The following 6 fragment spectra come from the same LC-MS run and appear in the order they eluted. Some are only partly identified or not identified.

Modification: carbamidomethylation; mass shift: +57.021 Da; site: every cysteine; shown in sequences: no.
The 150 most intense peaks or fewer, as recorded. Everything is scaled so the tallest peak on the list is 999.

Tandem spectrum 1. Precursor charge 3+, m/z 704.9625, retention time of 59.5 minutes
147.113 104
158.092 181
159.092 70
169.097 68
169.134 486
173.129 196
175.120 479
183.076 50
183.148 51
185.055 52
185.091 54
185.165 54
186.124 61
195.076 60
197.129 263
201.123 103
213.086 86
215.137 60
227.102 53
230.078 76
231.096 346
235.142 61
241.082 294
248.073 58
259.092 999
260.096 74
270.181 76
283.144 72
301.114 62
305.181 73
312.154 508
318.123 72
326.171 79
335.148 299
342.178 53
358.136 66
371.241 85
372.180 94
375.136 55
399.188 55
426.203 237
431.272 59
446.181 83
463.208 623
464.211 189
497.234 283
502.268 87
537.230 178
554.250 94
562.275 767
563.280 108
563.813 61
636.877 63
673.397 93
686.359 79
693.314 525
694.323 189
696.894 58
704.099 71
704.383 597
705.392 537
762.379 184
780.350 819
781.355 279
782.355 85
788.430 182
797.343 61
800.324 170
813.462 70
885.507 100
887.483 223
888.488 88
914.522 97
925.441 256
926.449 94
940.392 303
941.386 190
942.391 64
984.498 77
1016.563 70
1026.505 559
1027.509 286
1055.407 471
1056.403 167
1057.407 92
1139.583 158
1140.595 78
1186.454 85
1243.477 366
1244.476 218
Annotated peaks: 175.120 [y1 +R], 335.148 [y2 +C], 463.208 [y3 +Q], 562.275 [y4 +V], 693.314 [y5 +M], 780.350 [y6 +S], 940.392 [y7 +C], 1055.407 [y8 +D], 1186.454 [y9 +M], 1243.477 [y10 +G], 259.092 [b2 +EE], 372.180 [b3 +I], 925.441 [b9], 158.092 [y1-NH3], 318.123 [y2-NH3], 446.181 [y3-NH3], 241.082 [b2-H2O], 231.096 [a2], 169.134 [internal PV-CO], 197.129 [internal PV], 230.078 [internal DN], 301.114 [internal DNA], 312.154 [internal PVD], 358.136 [internal DNAG], 375.136 [internal AGMD], 497.234 [internal PVDNA], 260.096 [b2+i], 464.211 [y3+i], 563.280 [y4+i], 694.323 [y5+i], 781.355 [y6+i], 782.355 [y6+2i], 926.449 [b9+i], 1056.403 [y8+i], 1057.407 [y8+2i], 1244.476 [y10+i]
Matches:
* EEIPVDNAGMDCSMVQCR with an M+2 precursor (confidence 99%)

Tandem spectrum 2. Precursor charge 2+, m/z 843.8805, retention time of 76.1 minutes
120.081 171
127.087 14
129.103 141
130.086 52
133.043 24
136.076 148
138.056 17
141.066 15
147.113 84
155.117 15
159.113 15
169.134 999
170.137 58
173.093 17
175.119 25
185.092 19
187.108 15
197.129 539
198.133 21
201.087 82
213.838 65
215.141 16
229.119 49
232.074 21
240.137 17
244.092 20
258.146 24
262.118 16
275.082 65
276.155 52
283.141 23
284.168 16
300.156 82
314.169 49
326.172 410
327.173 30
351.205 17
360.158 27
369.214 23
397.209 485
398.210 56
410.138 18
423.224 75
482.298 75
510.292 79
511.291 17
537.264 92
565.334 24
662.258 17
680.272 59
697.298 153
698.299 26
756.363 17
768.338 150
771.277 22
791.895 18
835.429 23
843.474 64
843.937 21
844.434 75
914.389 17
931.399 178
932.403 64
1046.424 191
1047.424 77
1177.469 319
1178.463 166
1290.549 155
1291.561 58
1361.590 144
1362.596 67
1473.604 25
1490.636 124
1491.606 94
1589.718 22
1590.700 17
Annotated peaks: 147.113 [y1 +K], 276.155 [y2 +E], 423.224 [y3 +F], 537.264 [y4 +N], 697.298 [y5 +C], 768.338 [y6 +A], 931.399 [y7 +Y], 1046.424 [y8 +D], 1177.469 [y9 +M], 1290.549 [y10 +L], 1361.590 [y11 +A], 1490.636 [y12 +E], 197.129 [b2 +PV], 326.172 [b3 +E], 397.209 [b4 +A], 510.292 [b5 +L], 756.363 [b7 +MD], 129.103 [y1-H2O], 130.086 [y1-NH3], 258.146 [y2-H2O], 680.272 [y5-NH3], 1473.604 [y12-NH3], 169.134 [a2], 369.214 [a4], 482.298 [a5], 173.093 [internal EA-CO], 201.087 [internal EA], 229.119 [internal VE], 232.074 [internal AC], 262.118 [internal NF], 275.082 [internal CN], 300.156 [internal VEA], 314.169 [internal EAL], 360.158 [internal LMD], 410.138 [internal MDY], 120.081 [Imm-F], 133.043 [Imm-C(cam)], 136.076 [Imm-Y], 170.137 [a2+i], 198.133 [b2+i], 327.173 [b3+i], 398.210 [b4+i], 511.291 [b5+i], 698.299 [y5+i], 932.403 [y7+i], 1047.424 [y8+i], 1178.463 [y9+i], 1291.561 [y10+i], 1362.596 [y11+i]
Matches:
* PVEALMDYACNFEK (confidence 99%)

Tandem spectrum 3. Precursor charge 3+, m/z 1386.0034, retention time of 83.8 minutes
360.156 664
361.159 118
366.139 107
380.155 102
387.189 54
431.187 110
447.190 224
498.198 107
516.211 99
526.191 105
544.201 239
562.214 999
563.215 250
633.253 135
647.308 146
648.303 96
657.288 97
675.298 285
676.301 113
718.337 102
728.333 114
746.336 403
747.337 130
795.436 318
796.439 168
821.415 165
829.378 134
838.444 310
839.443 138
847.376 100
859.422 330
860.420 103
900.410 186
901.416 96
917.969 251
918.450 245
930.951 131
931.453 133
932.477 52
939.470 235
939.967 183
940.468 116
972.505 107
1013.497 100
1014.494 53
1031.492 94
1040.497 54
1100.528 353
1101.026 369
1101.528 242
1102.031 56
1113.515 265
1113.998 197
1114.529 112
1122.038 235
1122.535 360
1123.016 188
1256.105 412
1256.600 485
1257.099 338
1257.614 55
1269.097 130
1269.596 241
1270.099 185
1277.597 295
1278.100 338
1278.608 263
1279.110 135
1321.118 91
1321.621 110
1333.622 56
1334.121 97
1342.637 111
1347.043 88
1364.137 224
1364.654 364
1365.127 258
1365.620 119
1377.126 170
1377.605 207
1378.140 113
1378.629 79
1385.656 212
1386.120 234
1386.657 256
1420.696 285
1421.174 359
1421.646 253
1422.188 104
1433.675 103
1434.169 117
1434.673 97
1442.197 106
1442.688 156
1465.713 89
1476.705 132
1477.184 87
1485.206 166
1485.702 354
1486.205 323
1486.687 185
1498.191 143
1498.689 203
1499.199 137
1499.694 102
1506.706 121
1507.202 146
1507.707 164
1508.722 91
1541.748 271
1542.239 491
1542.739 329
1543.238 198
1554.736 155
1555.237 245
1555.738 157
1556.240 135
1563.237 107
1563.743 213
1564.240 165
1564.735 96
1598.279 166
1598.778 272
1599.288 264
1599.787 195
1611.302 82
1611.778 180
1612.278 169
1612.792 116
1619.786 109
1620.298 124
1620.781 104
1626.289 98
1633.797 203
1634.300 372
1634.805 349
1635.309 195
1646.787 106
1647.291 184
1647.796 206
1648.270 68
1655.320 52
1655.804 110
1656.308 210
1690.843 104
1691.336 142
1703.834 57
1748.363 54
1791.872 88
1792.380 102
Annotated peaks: -
Matches: unknown

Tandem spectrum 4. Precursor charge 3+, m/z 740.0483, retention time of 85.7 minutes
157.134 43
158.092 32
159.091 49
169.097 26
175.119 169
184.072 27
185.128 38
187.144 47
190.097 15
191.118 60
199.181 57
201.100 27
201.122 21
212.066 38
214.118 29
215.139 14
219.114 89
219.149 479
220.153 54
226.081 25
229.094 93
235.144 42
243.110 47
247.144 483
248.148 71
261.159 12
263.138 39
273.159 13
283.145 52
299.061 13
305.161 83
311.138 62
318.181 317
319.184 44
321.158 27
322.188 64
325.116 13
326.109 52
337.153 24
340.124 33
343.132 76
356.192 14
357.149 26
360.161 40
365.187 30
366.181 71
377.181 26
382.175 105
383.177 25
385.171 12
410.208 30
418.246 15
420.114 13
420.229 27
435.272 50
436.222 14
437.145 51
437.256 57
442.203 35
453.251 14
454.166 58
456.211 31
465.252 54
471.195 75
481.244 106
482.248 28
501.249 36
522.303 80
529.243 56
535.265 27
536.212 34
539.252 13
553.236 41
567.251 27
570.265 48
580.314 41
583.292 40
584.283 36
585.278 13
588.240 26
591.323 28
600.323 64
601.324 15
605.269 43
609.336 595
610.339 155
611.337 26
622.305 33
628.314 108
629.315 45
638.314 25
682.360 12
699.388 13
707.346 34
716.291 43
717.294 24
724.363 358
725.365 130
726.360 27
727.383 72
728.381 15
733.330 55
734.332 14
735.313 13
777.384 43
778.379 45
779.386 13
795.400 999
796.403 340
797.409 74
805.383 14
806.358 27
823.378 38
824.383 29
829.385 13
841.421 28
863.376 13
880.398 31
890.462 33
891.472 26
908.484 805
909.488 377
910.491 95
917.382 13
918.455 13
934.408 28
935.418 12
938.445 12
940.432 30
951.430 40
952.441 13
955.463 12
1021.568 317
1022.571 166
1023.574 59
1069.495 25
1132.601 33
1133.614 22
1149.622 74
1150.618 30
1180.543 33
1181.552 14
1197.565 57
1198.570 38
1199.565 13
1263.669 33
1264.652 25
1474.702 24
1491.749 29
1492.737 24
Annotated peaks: 175.119 [y1 +R], 322.188 [y2 +F], 435.272 [y3 +L], 522.303 [y4 +S], 609.336 [y5 +S], 724.363 [y6 +D], 795.400 [y7 +A], 908.484 [y8 +I], 1021.568 [y9 +L], 1149.622 [y10 +Q], 1263.669 [y11 +N], 1491.749 [y13 +NN], 247.144 [b2 +VF], 318.181 [b3 +A], 465.252 [b4 +F], 628.314 [b5 +Y], 727.383 [b6 +V], 841.421 [b7 +N], 955.463 [b8 +N], 1197.565 [b10 +NQ], 158.092 [y1-NH3], 305.161 [y2-NH3], 418.246 [y3-NH3], 591.323 [y5-H2O], 777.384 [y7-H2O], 778.379 [y7-NH3], 1132.601 [y10-NH3], 938.445 [b8-NH3], 1180.543 [b10-NH3], 219.149 [a2], 437.256 [a4], 600.323 [a5], 699.388 [a6], 157.134 [internal IA-CO], 185.128 [internal IA], 191.118 [internal FA-CO], 201.100 [internal NN-CO], 201.122 [internal SL], 214.118 [internal VN], 219.114 [internal FA], 229.094 [internal NN], 235.144 [internal YV-CO], 243.110 [internal NQ], 261.159 [internal LF], 263.138 [internal YV], 283.145 [internal FY-CO], 311.138 [internal FY], 356.192 [internal NQL], 357.149 [internal NNQ], 366.181 [internal FAF], 377.181 [internal YVN], 382.175 [internal AFY], 410.208 [internal FYV], 442.203 [internal VNNN], 471.195 [internal NNNQ], 481.244 [internal AFYV], 529.243 [internal FAFY], 220.153 [a2+i], 248.148 [b2+i], 319.184 [b3+i], 383.177 [internal AFY+i], 482.248 [internal AFYV+i], 601.324 [a5+i], 610.339 [y5+i], 629.315 [b5+i], 725.365 [y6+i], 728.381 [b6+i], 779.386 [y7-NH3+i], 796.403 [y7+i], 797.409 [y7+2i], 909.488 [y8+i], 910.491 [y8+2i], 1022.571 [y9+i], 1023.574 [y9+2i], 1133.614 [y10-NH3+i], 1150.618 [y10+i], 1181.552 [b10-NH3+i], 1198.570 [b10+i], 1199.565 [b10+2i]
Matches:
* VFAFYVNNNQLIADSSLFR (confidence 75%)
* anything else (confidence 25%)

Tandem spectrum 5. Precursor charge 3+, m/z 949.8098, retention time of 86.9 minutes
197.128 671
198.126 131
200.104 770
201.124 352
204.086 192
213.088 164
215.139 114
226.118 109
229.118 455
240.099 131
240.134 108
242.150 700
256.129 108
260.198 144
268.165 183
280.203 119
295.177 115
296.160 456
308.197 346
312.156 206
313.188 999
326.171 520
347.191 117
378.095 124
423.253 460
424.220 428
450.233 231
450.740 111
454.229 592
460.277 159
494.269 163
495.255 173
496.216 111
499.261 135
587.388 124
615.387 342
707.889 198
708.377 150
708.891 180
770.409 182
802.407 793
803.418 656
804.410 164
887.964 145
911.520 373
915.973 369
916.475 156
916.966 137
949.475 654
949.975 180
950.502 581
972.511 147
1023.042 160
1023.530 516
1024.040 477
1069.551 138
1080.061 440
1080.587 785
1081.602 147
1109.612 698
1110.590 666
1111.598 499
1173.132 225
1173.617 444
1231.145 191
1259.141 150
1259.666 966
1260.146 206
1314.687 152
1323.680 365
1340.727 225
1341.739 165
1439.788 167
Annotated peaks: 260.198 [y2 +LK], 423.253 [y3 +Y], 911.520 [y7], 1340.727 [y10 +DWK], 1439.788 [y11 +V], 200.104 [b2 +QA], 313.188 [b3 +L], 1323.680 [y10-NH3], 295.177 [b3-H2O], 296.160 [b3-NH3], 424.220 [b4-NH3], 494.269 [b5-H2O], 495.255 [b5-NH3], 949.475 [precursor(3+)], 378.095 [internal DM[Oxidation]D], 1341.739 [y10+i]
Matches:
* QALQAIDM[Oxidation]DANGYVDWKEFLVYLK with an M+1 precursor (confidence 70%)
* QALQAIDM[Oxidation]DAN[Deamidated]GYVDWKEFLVYLK (confidence 20%)

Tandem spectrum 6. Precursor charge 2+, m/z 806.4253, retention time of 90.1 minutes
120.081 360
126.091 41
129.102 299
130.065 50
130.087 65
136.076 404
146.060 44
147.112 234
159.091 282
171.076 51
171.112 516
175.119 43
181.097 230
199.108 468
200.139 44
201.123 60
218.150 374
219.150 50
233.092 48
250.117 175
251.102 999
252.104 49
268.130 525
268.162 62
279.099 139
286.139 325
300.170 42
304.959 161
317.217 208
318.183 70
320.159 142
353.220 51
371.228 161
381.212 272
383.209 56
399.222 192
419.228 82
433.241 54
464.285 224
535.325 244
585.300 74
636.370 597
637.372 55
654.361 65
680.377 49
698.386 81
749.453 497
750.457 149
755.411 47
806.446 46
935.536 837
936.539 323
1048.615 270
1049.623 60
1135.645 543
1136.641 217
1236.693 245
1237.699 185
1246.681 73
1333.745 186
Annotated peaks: 147.112 [y1 +K], 218.150 [y2 +A], 317.217 [y3 +V], 464.285 [y4 +F], 535.325 [y5 +A], 636.370 [y6 +T], 749.453 [y7 +L], 935.536 [y8 +W], 1048.615 [y9 +L], 1135.645 [y10 +S], 1236.693 [y11 +T], 1333.745 [y12 +P], 279.099 [b2 +N[Deamidated]Y], 129.102 [y1-H2O], 130.087 [y1-NH3], 200.139 [y2-H2O], 201.123 [y2-NH3], 251.102 [a2], 171.112 [internal VA], 181.097 [internal PT-H2O], 199.108 [internal PT], 268.130 [internal PTS-H2O], 286.139 [internal PTS], 300.170 [internal LW], 318.183 [internal AFV], 320.159 [internal TAF], 399.222 [internal PTSL], 419.228 [internal TAFV], 433.241 [internal LTAF], 585.300 [internal PTSLW], 698.386 [internal PTSLWL], 120.081 [Imm-F], 136.076 [Imm-Y], 159.091 [Imm-W], 252.104 [a2+i], 637.372 [y6+i], 750.457 [y7+i], 936.539 [y8+i], 1049.623 [y9+i], 1136.641 [y10+i], 1237.699 [y11+i]
Matches:
* N[Deamidated]YPTSLWLTAFVAK (confidence 90%)

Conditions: Source species: Dreissena polymorpha. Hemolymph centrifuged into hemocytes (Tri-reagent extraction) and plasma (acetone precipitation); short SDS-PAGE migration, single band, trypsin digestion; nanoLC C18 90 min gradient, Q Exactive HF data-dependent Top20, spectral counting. Cleavage enzyme: trypsin. These spectra were measured on Q Exactive HF.